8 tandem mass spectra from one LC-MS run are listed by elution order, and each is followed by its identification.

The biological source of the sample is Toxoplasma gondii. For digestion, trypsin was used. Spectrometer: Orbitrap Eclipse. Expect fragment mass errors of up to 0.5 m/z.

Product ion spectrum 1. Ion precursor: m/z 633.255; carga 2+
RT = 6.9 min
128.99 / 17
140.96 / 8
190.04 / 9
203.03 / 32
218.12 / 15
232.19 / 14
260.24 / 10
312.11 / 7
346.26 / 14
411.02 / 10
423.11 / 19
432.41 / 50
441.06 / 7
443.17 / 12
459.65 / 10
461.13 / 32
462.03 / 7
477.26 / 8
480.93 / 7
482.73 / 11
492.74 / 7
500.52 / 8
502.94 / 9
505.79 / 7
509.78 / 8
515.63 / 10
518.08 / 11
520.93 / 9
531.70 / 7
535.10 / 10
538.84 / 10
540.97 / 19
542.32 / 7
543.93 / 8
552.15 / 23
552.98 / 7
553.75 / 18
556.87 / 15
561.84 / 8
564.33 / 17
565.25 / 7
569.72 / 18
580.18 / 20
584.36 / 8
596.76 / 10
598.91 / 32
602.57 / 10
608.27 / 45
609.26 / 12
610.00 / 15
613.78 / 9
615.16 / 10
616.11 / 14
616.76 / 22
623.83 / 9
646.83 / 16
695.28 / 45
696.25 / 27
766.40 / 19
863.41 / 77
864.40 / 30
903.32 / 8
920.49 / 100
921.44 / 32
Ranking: {"GAGC[Carbamidomethyl]GPASSC[Carbamidomethyl]EGR": "confident"}
Molecular formula: C46H76N18O20S2
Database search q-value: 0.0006
Fragment matches:
128.99 / 17 [b2]
140.96 / 8 [n/a]
190.04 / 9 [n/a]
203.03 / 32 [n/a]
218.12 / 15 [n/a]
232.19 / 14 [y2]
260.24 / 10 [n/a]
312.11 / 7 [n/a]
346.26 / 14 [b4]
411.02 / 10 [n/a]
423.11 / 19 [n/a]
432.41 / 50 [y8^2]
441.06 / 7 [n/a]
443.17 / 12 [n/a]
459.65 / 10 [n/a]
461.13 / 32 [y9^2]
462.03 / 7 [n/a]
477.26 / 8 [n/a]
480.93 / 7 [n/a]
482.73 / 11 [n/a]
492.74 / 7 [n/a]
500.52 / 8 [n/a]
502.94 / 9 [n/a]
505.79 / 7 [n/a]
509.78 / 8 [n/a]
515.63 / 10 [n/a]
518.08 / 11 [n/a]
520.93 / 9 [n/a]
531.70 / 7 [y10-H2O^2]
535.10 / 10 [n/a]
538.84 / 10 [n/a]
540.97 / 19 [y10^2]
542.32 / 7 [n/a]
543.93 / 8 [n/a]
552.15 / 23 [n/a]
552.98 / 7 [n/a]
553.75 / 18 [n/a]
556.87 / 15 [n/a]
561.84 / 8 [n/a]
564.33 / 17 [n/a]
565.25 / 7 [n/a]
569.72 / 18 [n/a]
580.18 / 20 [n/a]
584.36 / 8 [n/a]
596.76 / 10 [n/a]
598.91 / 32 [n/a]
602.57 / 10 [n/a]
608.27 / 45 [y5]
609.26 / 12 [y5 iso1]
610.00 / 15 [n/a]
613.78 / 9 [n/a]
615.16 / 10 [n/a]
616.11 / 14 [n/a]
616.76 / 22 [n/a]
623.83 / 9 [n/a]
646.83 / 16 [n/a]
695.28 / 45 [y6]
696.25 / 27 [y6 iso1]
766.40 / 19 [y7]
863.41 / 77 [y8]
864.40 / 30 [y8 iso1]
903.32 / 8 [n/a]
920.49 / 100 [y9]
921.44 / 32 [y9 iso1]

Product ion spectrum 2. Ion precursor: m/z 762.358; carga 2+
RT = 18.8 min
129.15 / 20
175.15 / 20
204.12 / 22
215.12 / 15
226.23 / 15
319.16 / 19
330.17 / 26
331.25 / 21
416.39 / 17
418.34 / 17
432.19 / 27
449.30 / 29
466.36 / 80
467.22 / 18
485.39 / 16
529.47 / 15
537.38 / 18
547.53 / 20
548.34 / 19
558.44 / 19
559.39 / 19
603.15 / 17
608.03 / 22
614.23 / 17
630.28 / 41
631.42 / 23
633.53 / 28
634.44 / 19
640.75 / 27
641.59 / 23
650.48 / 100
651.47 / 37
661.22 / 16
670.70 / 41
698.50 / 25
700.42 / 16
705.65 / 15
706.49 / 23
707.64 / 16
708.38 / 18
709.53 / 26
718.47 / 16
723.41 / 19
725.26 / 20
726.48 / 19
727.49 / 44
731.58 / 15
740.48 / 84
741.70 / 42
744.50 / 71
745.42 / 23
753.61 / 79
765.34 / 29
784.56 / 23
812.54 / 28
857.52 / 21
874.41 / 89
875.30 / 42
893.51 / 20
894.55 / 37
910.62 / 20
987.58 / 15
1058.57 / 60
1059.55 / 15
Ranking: {"GGERDDEDLAPPPR": "confident"}
Molecular formula: C62H98N20O25
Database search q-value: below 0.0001
Fragment matches:
129.15 / 20 [n/a]
175.15 / 20 [y1]
204.12 / 22 [n/a]
215.12 / 15 [n/a]
226.23 / 15 [b3-H2O]
319.16 / 19 [n/a]
330.17 / 26 [n/a]
331.25 / 21 [n/a]
416.39 / 17 [n/a]
418.34 / 17 [n/a]
432.19 / 27 [n/a]
449.30 / 29 [y4-NH3]
466.36 / 80 [y4]
467.22 / 18 [y4 iso1]
485.39 / 16 [n/a]
529.47 / 15 [n/a]
537.38 / 18 [y5]
547.53 / 20 [n/a]
548.34 / 19 [n/a]
558.44 / 19 [n/a]
559.39 / 19 [n/a]
603.15 / 17 [n/a]
608.03 / 22 [n/a]
614.23 / 17 [n/a]
630.28 / 41 [b6]
631.42 / 23 [n/a]
633.53 / 28 [n/a]
634.44 / 19 [n/a]
640.75 / 27 [n/a]
641.59 / 23 [n/a]
650.48 / 100 [y6]
651.47 / 37 [y6 iso1]
661.22 / 16 [n/a]
670.70 / 41 [n/a]
698.50 / 25 [n/a]
700.42 / 16 [n/a]
705.65 / 15 [y12^2]
706.49 / 23 [n/a]
707.64 / 16 [n/a]
708.38 / 18 [n/a]
709.53 / 26 [n/a]
718.47 / 16 [n/a]
723.41 / 19 [n/a]
725.26 / 20 [n/a]
726.48 / 19 [n/a]
727.49 / 44 [n/a]
731.58 / 15 [n/a]
740.48 / 84 [n/a]
741.70 / 42 [n/a]
744.50 / 71 [n/a]
745.42 / 23 [n/a]
753.61 / 79 [p-H2O^2]
765.34 / 29 [n/a]
784.56 / 23 [n/a]
812.54 / 28 [n/a]
857.52 / 21 [n/a]
874.41 / 89 [b8]
875.30 / 42 [b8 iso1]
893.51 / 20 [n/a]
894.55 / 37 [y8]
910.62 / 20 [n/a]
987.58 / 15 [b9]
1058.57 / 60 [b10]
1059.55 / 15 [b10 iso1]

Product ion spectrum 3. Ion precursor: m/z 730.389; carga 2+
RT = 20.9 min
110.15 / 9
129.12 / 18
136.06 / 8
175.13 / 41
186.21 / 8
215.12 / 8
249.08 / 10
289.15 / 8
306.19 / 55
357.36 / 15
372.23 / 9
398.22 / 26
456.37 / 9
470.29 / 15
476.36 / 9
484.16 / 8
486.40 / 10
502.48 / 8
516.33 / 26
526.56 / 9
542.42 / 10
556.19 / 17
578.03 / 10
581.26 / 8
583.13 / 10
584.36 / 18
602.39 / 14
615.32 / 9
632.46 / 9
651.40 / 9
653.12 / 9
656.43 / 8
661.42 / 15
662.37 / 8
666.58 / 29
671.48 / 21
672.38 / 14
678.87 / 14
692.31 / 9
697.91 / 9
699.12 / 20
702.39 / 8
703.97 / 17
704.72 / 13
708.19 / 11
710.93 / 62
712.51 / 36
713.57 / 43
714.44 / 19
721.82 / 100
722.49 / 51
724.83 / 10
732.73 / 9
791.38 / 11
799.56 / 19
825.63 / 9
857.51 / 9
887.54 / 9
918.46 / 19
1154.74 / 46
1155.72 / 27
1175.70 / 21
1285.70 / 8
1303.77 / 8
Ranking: {"KRQEQELLEMR": "confident"}
Molecular formula: C60H106N20O20S
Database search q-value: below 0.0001
Fragment matches:
110.15 / 9 [n/a]
129.12 / 18 [n/a]
136.06 / 8 [n/a]
175.13 / 41 [y1]
186.21 / 8 [n/a]
215.12 / 8 [n/a]
249.08 / 10 [n/a]
289.15 / 8 [y2-NH3]
306.19 / 55 [y2]
357.36 / 15 [n/a]
372.23 / 9 [n/a]
398.22 / 26 [n/a]
456.37 / 9 [n/a]
470.29 / 15 [n/a]
476.36 / 9 [n/a]
484.16 / 8 [n/a]
486.40 / 10 [n/a]
502.48 / 8 [n/a]
516.33 / 26 [n/a]
526.56 / 9 [n/a]
542.42 / 10 [b4]
556.19 / 17 [n/a]
578.03 / 10 [b9^2]
581.26 / 8 [n/a]
583.13 / 10 [n/a]
584.36 / 18 [n/a]
602.39 / 14 [n/a]
615.32 / 9 [n/a]
632.46 / 9 [n/a]
651.40 / 9 [n/a]
653.12 / 9 [n/a]
656.43 / 8 [n/a]
661.42 / 15 [y5]
662.37 / 8 [y5 iso1]
666.58 / 29 [y10^2]
671.48 / 21 [n/a]
672.38 / 14 [n/a]
678.87 / 14 [n/a]
692.31 / 9 [n/a]
697.91 / 9 [n/a]
699.12 / 20 [n/a]
702.39 / 8 [n/a]
703.97 / 17 [n/a]
704.72 / 13 [n/a]
708.19 / 11 [n/a]
710.93 / 62 [n/a]
712.51 / 36 [n/a]
713.57 / 43 [n/a]
714.44 / 19 [n/a]
721.82 / 100 [p-H2O^2]
722.49 / 51 [n/a]
724.83 / 10 [n/a]
732.73 / 9 [n/a]
791.38 / 11 [n/a]
799.56 / 19 [b6]
825.63 / 9 [n/a]
857.51 / 9 [n/a]
887.54 / 9 [n/a]
918.46 / 19 [y7]
1154.74 / 46 [b9]
1155.72 / 27 [b9 iso1]
1175.70 / 21 [y9]
1285.70 / 8 [b10]
1303.77 / 8 [n/a]

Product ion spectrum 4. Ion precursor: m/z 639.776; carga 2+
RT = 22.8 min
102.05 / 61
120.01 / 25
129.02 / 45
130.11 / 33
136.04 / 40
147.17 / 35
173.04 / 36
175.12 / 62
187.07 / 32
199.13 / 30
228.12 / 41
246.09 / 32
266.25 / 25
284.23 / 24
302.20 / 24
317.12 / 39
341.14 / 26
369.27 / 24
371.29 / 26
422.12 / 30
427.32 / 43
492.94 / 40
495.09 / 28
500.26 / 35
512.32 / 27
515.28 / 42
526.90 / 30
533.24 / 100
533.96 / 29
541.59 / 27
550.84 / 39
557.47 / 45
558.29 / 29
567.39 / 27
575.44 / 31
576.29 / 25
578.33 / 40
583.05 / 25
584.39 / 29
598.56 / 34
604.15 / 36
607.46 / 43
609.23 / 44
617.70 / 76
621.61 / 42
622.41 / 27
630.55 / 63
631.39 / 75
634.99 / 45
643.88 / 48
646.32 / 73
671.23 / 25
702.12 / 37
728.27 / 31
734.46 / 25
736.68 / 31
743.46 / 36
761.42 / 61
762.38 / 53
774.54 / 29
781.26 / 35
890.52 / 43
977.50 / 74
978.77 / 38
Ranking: {"DGESEDISEAAR": "confident"}
Molecular formula: C49H79N15O25
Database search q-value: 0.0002
Fragment matches:
102.05 / 61 [n/a]
120.01 / 25 [n/a]
129.02 / 45 [n/a]
130.11 / 33 [n/a]
136.04 / 40 [n/a]
147.17 / 35 [n/a]
173.04 / 36 [b2]
175.12 / 62 [y1]
187.07 / 32 [n/a]
199.13 / 30 [n/a]
228.12 / 41 [y2-H2O]
246.09 / 32 [y2]
266.25 / 25 [n/a]
284.23 / 24 [b3-H2O]
302.20 / 24 [b3]
317.12 / 39 [y3]
341.14 / 26 [n/a]
369.27 / 24 [n/a]
371.29 / 26 [n/a]
422.12 / 30 [n/a]
427.32 / 43 [n/a]
492.94 / 40 [n/a]
495.09 / 28 [n/a]
500.26 / 35 [n/a]
512.32 / 27 [n/a]
515.28 / 42 [n/a]
526.90 / 30 [n/a]
533.24 / 100 [y5]
533.96 / 29 [n/a]
541.59 / 27 [n/a]
550.84 / 39 [n/a]
557.47 / 45 [n/a]
558.29 / 29 [n/a]
567.39 / 27 [n/a]
575.44 / 31 [n/a]
576.29 / 25 [n/a]
578.33 / 40 [n/a]
583.05 / 25 [n/a]
584.39 / 29 [n/a]
598.56 / 34 [n/a]
604.15 / 36 [n/a]
607.46 / 43 [n/a]
609.23 / 44 [n/a]
617.70 / 76 [n/a]
621.61 / 42 [n/a]
622.41 / 27 [n/a]
630.55 / 63 [p-H2O^2]
631.39 / 75 [n/a]
634.99 / 45 [n/a]
643.88 / 48 [n/a]
646.32 / 73 [y6]
671.23 / 25 [n/a]
702.12 / 37 [n/a]
728.27 / 31 [b7-H2O]
734.46 / 25 [n/a]
736.68 / 31 [n/a]
743.46 / 36 [n/a]
761.42 / 61 [y7]
762.38 / 53 [n/a]
774.54 / 29 [n/a]
781.26 / 35 [n/a]
890.52 / 43 [y8]
977.50 / 74 [y9]
978.77 / 38 [n/a]

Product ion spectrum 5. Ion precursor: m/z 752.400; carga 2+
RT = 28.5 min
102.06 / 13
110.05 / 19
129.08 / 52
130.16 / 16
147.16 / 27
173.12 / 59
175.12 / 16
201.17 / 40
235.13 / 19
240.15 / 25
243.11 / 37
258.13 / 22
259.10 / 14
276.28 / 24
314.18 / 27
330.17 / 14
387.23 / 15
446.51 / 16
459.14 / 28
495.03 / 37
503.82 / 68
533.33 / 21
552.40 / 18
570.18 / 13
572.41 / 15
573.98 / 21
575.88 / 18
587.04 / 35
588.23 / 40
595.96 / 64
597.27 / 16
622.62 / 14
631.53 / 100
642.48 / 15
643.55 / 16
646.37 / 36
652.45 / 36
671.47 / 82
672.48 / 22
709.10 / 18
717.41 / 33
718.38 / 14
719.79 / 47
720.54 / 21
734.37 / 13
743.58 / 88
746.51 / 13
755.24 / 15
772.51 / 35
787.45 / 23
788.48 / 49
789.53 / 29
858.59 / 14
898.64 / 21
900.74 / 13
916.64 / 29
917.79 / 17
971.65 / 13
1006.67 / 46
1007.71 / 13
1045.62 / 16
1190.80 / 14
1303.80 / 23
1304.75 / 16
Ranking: {"LEAPSPHTPAAASVR": "confident"}
Molecular formula: C65H106N20O21
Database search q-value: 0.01
Fragment matches:
102.06 / 13 [n/a]
110.05 / 19 [imm(H)]
129.08 / 52 [n/a]
130.16 / 16 [n/a]
147.16 / 27 [n/a]
173.12 / 59 [n/a]
175.12 / 16 [y1]
201.17 / 40 [n/a]
235.13 / 19 [n/a]
240.15 / 25 [n/a]
243.11 / 37 [b2]
258.13 / 22 [n/a]
259.10 / 14 [n/a]
276.28 / 24 [n/a]
314.18 / 27 [b3]
330.17 / 14 [n/a]
387.23 / 15 [n/a]
446.51 / 16 [n/a]
459.14 / 28 [n/a]
495.03 / 37 [n/a]
503.82 / 68 [y10^2]
533.33 / 21 [n/a]
552.40 / 18 [n/a]
570.18 / 13 [n/a]
572.41 / 15 [b12^2]
573.98 / 21 [n/a]
575.88 / 18 [n/a]
587.04 / 35 [n/a]
588.23 / 40 [n/a]
595.96 / 64 [y12^2]
597.27 / 16 [n/a]
622.62 / 14 [n/a]
631.53 / 100 [y13^2]
642.48 / 15 [n/a]
643.55 / 16 [n/a]
646.37 / 36 [n/a]
652.45 / 36 [n/a]
671.47 / 82 [y7]
672.48 / 22 [y7 iso1]
709.10 / 18 [n/a]
717.41 / 33 [n/a]
718.38 / 14 [n/a]
719.79 / 47 [n/a]
720.54 / 21 [n/a]
734.37 / 13 [n/a]
743.58 / 88 [p-H2O^2]
746.51 / 13 [n/a]
755.24 / 15 [n/a]
772.51 / 35 [y8]
787.45 / 23 [n/a]
788.48 / 49 [n/a]
789.53 / 29 [n/a]
858.59 / 14 [n/a]
898.64 / 21 [n/a]
900.74 / 13 [n/a]
916.64 / 29 [n/a]
917.79 / 17 [n/a]
971.65 / 13 [n/a]
1006.67 / 46 [y10]
1007.71 / 13 [y10 iso1]
1045.62 / 16 [n/a]
1190.80 / 14 [y12]
1303.80 / 23 [n/a]
1304.75 / 16 [n/a]

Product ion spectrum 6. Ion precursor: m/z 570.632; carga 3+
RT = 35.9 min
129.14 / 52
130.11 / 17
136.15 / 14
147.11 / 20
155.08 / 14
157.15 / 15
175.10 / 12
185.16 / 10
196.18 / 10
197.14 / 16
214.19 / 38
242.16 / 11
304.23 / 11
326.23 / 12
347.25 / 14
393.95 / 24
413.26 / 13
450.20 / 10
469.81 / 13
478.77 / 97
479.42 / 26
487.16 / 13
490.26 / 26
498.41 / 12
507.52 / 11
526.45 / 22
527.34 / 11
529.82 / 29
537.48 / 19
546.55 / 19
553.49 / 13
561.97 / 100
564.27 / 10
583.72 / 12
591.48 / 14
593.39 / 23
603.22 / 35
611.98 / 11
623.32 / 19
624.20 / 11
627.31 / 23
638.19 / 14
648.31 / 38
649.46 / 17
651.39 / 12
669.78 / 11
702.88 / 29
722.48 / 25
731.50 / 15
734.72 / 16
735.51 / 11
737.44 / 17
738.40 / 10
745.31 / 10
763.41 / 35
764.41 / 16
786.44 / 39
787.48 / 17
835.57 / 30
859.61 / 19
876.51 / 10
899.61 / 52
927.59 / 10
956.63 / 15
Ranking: {"GKQVLPGGPLDGTGEER": "confident"}
Molecular formula: C72H120N22O26
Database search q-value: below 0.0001
Fragment matches:
129.14 / 52 [n/a]
130.11 / 17 [n/a]
136.15 / 14 [n/a]
147.11 / 20 [n/a]
155.08 / 14 [n/a]
157.15 / 15 [y1-H2O]
175.10 / 12 [y1]
185.16 / 10 [n/a]
196.18 / 10 [n/a]
197.14 / 16 [n/a]
214.19 / 38 [n/a]
242.16 / 11 [n/a]
304.23 / 11 [y2]
326.23 / 12 [n/a]
347.25 / 14 [n/a]
393.95 / 24 [n/a]
413.26 / 13 [b4]
450.20 / 10 [n/a]
469.81 / 13 [n/a]
478.77 / 97 [n/a]
479.42 / 26 [n/a]
487.16 / 13 [y9^2]
490.26 / 26 [y4]
498.41 / 12 [a5]
507.52 / 11 [n/a]
526.45 / 22 [b5]
527.34 / 11 [n/a]
529.82 / 29 [n/a]
537.48 / 19 [n/a]
546.55 / 19 [n/a]
553.49 / 13 [n/a]
561.97 / 100 [n/a]
564.27 / 10 [n/a]
583.72 / 12 [n/a]
591.48 / 14 [n/a]
593.39 / 23 [n/a]
603.22 / 35 [n/a]
611.98 / 11 [n/a]
623.32 / 19 [b6]
624.20 / 11 [n/a]
627.31 / 23 [n/a]
638.19 / 14 [n/a]
648.31 / 38 [y6]
649.46 / 17 [n/a]
651.39 / 12 [n/a]
669.78 / 11 [n/a]
702.88 / 29 [n/a]
722.48 / 25 [n/a]
731.50 / 15 [n/a]
734.72 / 16 [n/a]
735.51 / 11 [n/a]
737.44 / 17 [b8]
738.40 / 10 [b8 iso1]
745.31 / 10 [y7-H2O]
763.41 / 35 [y7]
764.41 / 16 [y7 iso1]
786.44 / 39 [n/a]
787.48 / 17 [n/a]
835.57 / 30 [n/a]
859.61 / 19 [n/a]
876.51 / 10 [y8]
899.61 / 52 [n/a]
927.59 / 10 [n/a]
956.63 / 15 [n/a]

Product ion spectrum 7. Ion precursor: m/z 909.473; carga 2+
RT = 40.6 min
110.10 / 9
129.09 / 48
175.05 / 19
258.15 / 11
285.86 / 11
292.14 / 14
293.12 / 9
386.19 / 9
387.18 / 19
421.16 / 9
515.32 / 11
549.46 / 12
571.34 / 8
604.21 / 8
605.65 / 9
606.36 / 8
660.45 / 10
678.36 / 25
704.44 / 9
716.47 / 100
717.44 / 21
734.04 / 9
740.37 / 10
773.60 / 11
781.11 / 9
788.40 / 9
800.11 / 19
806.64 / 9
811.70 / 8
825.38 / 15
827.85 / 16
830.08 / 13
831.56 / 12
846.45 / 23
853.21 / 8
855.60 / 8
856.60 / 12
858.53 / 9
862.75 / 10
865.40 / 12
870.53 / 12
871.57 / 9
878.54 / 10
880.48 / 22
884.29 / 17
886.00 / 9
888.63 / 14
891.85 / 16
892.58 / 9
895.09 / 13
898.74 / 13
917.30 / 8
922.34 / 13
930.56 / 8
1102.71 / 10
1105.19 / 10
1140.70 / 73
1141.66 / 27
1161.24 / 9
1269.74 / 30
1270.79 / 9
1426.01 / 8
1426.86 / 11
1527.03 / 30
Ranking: {"YKTGVEPLVDPATNSAR": "confident"}
Molecular formula: C79H128N22O27
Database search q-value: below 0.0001
Fragment matches:
110.10 / 9 [n/a]
129.09 / 48 [n/a]
175.05 / 19 [y1]
258.15 / 11 [n/a]
285.86 / 11 [n/a]
292.14 / 14 [b2]
293.12 / 9 [n/a]
386.19 / 9 [n/a]
387.18 / 19 [n/a]
421.16 / 9 [n/a]
515.32 / 11 [n/a]
549.46 / 12 [b5]
571.34 / 8 [n/a]
604.21 / 8 [n/a]
605.65 / 9 [n/a]
606.36 / 8 [n/a]
660.45 / 10 [b6-H2O]
678.36 / 25 [b6]
704.44 / 9 [n/a]
716.47 / 100 [y7]
717.44 / 21 [y7 iso1]
734.04 / 9 [n/a]
740.37 / 10 [n/a]
773.60 / 11 [n/a]
781.11 / 9 [n/a]
788.40 / 9 [n/a]
800.11 / 19 [n/a]
806.64 / 9 [n/a]
811.70 / 8 [n/a]
825.38 / 15 [n/a]
827.85 / 16 [n/a]
830.08 / 13 [n/a]
831.56 / 12 [y8]
846.45 / 23 [n/a]
853.21 / 8 [n/a]
855.60 / 8 [n/a]
856.60 / 12 [n/a]
858.53 / 9 [n/a]
862.75 / 10 [n/a]
865.40 / 12 [n/a]
870.53 / 12 [b8-H2O]
871.57 / 9 [n/a]
878.54 / 10 [n/a]
880.48 / 22 [n/a]
884.29 / 17 [n/a]
886.00 / 9 [n/a]
888.63 / 14 [b8]
891.85 / 16 [n/a]
892.58 / 9 [n/a]
895.09 / 13 [n/a]
898.74 / 13 [n/a]
917.30 / 8 [n/a]
922.34 / 13 [n/a]
930.56 / 8 [y9]
1102.71 / 10 [b10]
1105.19 / 10 [n/a]
1140.70 / 73 [y11]
1141.66 / 27 [y11 iso1]
1161.24 / 9 [n/a]
1269.74 / 30 [y12]
1270.79 / 9 [n/a]
1426.01 / 8 [y14]
1426.86 / 11 [n/a]
1527.03 / 30 [y15]

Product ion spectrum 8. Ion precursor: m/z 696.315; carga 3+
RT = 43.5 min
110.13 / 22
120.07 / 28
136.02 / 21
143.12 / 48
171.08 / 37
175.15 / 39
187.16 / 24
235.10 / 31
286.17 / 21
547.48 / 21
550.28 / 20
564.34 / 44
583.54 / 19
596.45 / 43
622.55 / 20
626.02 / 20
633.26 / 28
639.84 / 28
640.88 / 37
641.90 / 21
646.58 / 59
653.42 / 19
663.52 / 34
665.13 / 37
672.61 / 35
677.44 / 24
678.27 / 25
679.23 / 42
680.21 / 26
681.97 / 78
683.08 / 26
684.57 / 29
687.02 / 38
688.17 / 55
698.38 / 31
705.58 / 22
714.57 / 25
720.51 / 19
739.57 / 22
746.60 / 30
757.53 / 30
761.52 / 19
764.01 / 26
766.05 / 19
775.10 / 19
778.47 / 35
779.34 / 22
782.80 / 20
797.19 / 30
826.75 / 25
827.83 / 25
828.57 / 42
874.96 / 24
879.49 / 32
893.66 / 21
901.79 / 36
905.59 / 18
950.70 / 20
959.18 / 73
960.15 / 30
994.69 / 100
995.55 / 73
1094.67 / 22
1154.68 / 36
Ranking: {"VADFYEAHC[Carbamidomethyl]TDVDFKNR": "confident"}
Molecular formula: C91H131N25O30S
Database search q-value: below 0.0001
Fragment matches:
110.13 / 22 [imm(H)]
120.07 / 28 [imm(F)]
136.02 / 21 [imm(Y)]
143.12 / 48 [a2]
171.08 / 37 [b2]
175.15 / 39 [y1]
187.16 / 24 [n/a]
235.10 / 31 [n/a]
286.17 / 21 [b3]
547.48 / 21 [b9^2]
550.28 / 20 [n/a]
564.34 / 44 [y4]
583.54 / 19 [n/a]
596.45 / 43 [b5]
622.55 / 20 [n/a]
626.02 / 20 [n/a]
633.26 / 28 [n/a]
639.84 / 28 [y15^3]
640.88 / 37 [n/a]
641.90 / 21 [n/a]
646.58 / 59 [y10^2]
653.42 / 19 [n/a]
663.52 / 34 [y16^3]
665.13 / 37 [n/a]
672.61 / 35 [n/a]
677.44 / 24 [n/a]
678.27 / 25 [n/a]
679.23 / 42 [y5]
680.21 / 26 [n/a]
681.97 / 78 [y11^2]
683.08 / 26 [n/a]
684.57 / 29 [n/a]
687.02 / 38 [n/a]
688.17 / 55 [n/a]
698.38 / 31 [n/a]
705.58 / 22 [n/a]
714.57 / 25 [n/a]
720.51 / 19 [n/a]
739.57 / 22 [n/a]
746.60 / 30 [y12^2]
757.53 / 30 [n/a]
761.52 / 19 [y6-NH3]
764.01 / 26 [n/a]
766.05 / 19 [n/a]
775.10 / 19 [n/a]
778.47 / 35 [y6]
779.34 / 22 [y6 iso1]
782.80 / 20 [n/a]
797.19 / 30 [n/a]
826.75 / 25 [n/a]
827.83 / 25 [n/a]
828.57 / 42 [n/a]
874.96 / 24 [n/a]
879.49 / 32 [n/a]
893.66 / 21 [y7]
901.79 / 36 [y14^2]
905.59 / 18 [n/a]
950.70 / 20 [n/a]
959.18 / 73 [y15^2]
960.15 / 30 [n/a]
994.69 / 100 [y16^2 or y8]
995.55 / 73 [n/a]
1094.67 / 22 [n/a]
1154.68 / 36 [y9]